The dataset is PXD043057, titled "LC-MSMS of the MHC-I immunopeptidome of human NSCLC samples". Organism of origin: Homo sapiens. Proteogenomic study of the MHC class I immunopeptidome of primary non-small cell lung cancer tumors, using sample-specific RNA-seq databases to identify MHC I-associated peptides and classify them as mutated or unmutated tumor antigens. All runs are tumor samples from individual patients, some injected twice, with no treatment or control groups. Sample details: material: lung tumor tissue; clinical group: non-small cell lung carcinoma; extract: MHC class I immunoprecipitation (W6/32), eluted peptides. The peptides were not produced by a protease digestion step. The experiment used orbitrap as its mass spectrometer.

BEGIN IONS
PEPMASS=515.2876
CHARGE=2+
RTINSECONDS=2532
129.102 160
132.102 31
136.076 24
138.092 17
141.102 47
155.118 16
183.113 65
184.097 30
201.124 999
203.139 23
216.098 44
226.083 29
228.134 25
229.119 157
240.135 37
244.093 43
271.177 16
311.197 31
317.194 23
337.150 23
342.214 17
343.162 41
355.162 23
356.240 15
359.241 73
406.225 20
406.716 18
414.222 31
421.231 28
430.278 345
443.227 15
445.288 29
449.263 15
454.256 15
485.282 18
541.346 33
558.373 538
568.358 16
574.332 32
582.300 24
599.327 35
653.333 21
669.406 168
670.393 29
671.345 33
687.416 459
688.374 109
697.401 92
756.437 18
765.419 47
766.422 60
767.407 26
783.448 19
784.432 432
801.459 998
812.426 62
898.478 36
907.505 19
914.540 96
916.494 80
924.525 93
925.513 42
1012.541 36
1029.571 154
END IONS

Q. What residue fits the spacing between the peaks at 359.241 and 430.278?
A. Observed difference: 71.037. Matching residue: alanine (A). Residue mass: 71.037.

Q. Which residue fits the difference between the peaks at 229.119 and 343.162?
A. They sit 114.043 apart, and that matches asparagine (N) (residue mass 114.043).

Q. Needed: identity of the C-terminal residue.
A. That is leucine or isoleucine (L/I).

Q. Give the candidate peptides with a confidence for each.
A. DLNEKARAL
Match confidence: 99%
Alternative assignments: none

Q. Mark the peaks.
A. 132.102: y1, 201.124: a2, 203.139: y2, 216.098: int(NE-28), 226.083: int(NE-18), 228.134: int(LN), 229.119: b2, 244.093: int(NE), 271.177: y5-17^2+, 342.214: y3-17, 343.162: b3, 356.240: int(KAR), 359.241: y3, 414.222: b7^2+, 430.278: y4, 443.227: int(NEKA), 449.263: y8-17^2+, 485.282: int(EKAR), 541.346: y5-17, 558.373: y5, 669.406: y6-18, 670.393: y6-17, 687.416: y6, 783.448: y7-18, 784.432: y7-17, 801.459: y7, 898.478: b8, 914.540: y8, 1029.571: precursor

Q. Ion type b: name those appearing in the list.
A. b2, b3, b7 and b8.

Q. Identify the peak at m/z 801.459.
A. It is y7 at m/z 801.459: the last 7 residues (NEKARAL), charge 1+.